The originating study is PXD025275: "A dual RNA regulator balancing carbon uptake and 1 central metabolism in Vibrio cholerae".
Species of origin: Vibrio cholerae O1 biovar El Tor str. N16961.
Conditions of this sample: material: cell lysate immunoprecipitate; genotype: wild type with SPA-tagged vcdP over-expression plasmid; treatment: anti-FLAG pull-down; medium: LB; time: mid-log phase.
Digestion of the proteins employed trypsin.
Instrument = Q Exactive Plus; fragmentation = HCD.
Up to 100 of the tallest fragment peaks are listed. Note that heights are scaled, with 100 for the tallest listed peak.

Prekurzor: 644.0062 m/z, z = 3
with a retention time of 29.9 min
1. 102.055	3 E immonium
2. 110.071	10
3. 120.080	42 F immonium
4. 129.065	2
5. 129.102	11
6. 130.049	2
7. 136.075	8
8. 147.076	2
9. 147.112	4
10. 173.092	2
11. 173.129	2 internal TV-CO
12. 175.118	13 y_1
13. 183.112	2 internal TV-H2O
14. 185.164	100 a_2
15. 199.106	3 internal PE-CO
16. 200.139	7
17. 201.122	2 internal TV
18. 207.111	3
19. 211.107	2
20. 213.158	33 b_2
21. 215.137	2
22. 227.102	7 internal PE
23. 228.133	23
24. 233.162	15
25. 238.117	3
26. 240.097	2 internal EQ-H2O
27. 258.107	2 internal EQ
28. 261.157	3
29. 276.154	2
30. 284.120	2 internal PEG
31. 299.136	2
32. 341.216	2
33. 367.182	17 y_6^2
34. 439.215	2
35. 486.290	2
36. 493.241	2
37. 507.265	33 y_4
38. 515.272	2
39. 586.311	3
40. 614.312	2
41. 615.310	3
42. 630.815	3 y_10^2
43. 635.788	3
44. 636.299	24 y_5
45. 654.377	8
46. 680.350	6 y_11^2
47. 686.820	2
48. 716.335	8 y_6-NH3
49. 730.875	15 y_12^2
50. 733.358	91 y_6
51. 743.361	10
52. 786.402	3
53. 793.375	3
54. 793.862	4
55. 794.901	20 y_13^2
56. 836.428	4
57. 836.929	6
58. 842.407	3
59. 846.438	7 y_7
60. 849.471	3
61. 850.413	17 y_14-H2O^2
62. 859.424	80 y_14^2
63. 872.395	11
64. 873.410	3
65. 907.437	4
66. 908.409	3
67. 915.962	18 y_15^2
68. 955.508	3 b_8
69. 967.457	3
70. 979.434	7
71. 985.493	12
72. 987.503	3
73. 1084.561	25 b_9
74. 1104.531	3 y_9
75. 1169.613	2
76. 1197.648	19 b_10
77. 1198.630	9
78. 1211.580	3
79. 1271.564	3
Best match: VIEQTVREELPEGFQR, 0.99
Mods: none | Error: +0.6 ppm | Share of listed intensity explained: 72% | Cleavages seen: 13 of 15 | Protein: Acetyl-coenzyme A carboxylase carboxyl transferase subunit beta (accD, Q9KTA3) | Taxon: Vibrio cholerae | Residues whose order the peaks leave open: G13-Q15